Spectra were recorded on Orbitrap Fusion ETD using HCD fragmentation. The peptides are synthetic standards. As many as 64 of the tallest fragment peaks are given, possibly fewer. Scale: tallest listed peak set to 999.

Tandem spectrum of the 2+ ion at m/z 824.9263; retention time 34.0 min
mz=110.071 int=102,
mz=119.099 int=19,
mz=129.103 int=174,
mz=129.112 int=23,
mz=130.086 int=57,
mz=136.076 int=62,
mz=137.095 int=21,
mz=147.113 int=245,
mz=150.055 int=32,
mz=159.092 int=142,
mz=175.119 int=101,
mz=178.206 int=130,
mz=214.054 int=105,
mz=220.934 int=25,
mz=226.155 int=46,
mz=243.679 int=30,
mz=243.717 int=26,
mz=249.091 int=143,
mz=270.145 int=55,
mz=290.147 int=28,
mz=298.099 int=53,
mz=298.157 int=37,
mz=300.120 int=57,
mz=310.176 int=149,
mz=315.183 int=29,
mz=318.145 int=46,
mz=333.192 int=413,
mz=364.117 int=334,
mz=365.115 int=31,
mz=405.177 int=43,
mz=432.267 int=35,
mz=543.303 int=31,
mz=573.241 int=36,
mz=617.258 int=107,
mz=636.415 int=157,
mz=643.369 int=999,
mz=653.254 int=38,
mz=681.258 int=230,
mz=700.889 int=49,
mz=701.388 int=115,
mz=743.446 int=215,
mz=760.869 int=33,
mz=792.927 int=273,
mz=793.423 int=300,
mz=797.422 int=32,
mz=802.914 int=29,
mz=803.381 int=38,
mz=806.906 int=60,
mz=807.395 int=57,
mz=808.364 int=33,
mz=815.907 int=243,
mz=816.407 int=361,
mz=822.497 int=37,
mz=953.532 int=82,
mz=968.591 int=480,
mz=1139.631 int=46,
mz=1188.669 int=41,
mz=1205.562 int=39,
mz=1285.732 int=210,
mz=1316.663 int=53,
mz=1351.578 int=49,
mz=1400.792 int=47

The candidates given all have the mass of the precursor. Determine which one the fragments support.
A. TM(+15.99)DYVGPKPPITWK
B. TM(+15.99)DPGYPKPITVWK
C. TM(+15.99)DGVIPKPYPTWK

B
b and y ions matched in the spectrum: 9 for A, 13 for B and 9 for C.

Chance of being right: 99%
Labelled peaks: 129.103: y1-H2O | 130.086: y1-NH3 | 136.076: imm(Y) | 147.113: y1 | 159.092: imm(W) | 226.155: int PK | 249.091: b2 | 300.120: b3-CH4SO | 315.183: y2-H2O | 318.145: int PGY | 333.192: y2 | 364.117: b3 | 365.115: b3 13C | 432.267: y3 | 617.258: b6-CH4SO | 636.415: int PKPITV | 643.369: y11++ | 653.254: a6 | 681.258: b6 | 700.889: y12++ | 743.446: y6 | 792.927: precursor-CH4SO++ | 793.423: precursor-CH4SO++ 13C | 815.907: precursor-H2O++ | 816.407: precursor-NH3++ | 968.591: y8 | 1188.669: y10 | 1285.732: y11 | 1316.663: b12